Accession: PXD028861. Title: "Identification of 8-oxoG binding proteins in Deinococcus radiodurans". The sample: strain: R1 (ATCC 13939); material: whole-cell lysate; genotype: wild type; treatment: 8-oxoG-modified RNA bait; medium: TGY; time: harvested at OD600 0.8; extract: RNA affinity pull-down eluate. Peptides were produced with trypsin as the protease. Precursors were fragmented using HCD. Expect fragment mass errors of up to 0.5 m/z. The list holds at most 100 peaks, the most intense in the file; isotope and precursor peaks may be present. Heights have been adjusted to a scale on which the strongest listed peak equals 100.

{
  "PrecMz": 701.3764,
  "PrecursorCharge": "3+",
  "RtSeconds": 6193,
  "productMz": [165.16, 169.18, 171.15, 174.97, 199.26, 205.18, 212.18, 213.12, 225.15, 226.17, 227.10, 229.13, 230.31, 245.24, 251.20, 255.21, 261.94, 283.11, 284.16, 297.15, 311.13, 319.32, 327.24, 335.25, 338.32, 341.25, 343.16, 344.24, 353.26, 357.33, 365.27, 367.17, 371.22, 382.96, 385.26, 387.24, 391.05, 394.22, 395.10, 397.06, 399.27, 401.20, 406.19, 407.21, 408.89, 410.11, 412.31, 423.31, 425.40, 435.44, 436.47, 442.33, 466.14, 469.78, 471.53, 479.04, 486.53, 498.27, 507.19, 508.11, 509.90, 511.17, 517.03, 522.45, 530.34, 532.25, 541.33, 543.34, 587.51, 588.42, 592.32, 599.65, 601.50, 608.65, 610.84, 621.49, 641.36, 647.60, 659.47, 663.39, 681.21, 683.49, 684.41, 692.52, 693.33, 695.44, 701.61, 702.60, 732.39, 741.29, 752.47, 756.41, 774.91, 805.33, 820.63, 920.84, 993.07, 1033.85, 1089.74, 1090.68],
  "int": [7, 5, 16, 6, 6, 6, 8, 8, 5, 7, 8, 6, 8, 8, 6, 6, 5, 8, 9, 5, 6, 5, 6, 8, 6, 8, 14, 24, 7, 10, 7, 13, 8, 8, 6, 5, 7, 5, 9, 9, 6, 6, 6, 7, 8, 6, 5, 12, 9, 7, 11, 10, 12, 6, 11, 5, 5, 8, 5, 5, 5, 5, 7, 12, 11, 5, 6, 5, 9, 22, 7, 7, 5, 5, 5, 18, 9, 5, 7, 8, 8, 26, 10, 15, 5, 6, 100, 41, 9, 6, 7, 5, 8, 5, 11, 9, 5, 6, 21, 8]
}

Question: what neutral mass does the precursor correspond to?
2101.107 Da, which is the difference m/z − 1.00728 multiplied by 3.

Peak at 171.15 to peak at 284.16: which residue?
The gap equals 113.01 and corresponds to leucine or isoleucine (L/I), which has a residue mass of 113.08.

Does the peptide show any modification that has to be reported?
No modification to report.

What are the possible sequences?
  AVITGIEDTLGPDGAAVVFTR	0.99

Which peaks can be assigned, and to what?
y3 423.31 | y4 522.45 | y5 621.49 | y6 692.52 | y8 820.63 | y10^2 517.03 | y11 1089.74 | b2 171.15 | b3 284.16 | b4 385.26 | b5 442.33 | y6 M+1 693.33 | y11 M+1 1090.68

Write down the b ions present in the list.
b2, b3, b4 and b5.

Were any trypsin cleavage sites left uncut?
No site was missed.

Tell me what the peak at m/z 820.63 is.
Ion: y8. m/z: 820.63. Corresponds to the last 8 residues (GAAVVFTR), charge 1+.

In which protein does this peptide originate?
Hydrocarbon-binding protein (DR_2179, Q9RSE5), residues 19 to 39.